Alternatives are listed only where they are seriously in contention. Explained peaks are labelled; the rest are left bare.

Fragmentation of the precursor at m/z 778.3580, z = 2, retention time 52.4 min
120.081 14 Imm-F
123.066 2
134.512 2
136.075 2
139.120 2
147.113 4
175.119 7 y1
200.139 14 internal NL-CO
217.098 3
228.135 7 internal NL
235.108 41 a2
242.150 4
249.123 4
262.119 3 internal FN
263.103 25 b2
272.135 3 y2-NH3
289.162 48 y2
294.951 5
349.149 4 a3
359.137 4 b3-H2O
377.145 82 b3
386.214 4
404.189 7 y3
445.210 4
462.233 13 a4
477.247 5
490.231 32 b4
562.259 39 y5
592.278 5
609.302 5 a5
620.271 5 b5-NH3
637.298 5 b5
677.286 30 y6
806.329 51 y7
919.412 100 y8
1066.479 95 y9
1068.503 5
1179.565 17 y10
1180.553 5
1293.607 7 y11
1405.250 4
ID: DFNLFLEDSADNR (very strong)
Theoretical neutral mass: 1554.6951 Da
Explained intensity: 92%
Bond coverage: 10 of 12
Measured neutral mass: 1554.701 Da

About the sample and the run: The sample comes from Homo sapiens. Ions fragmented via HCD.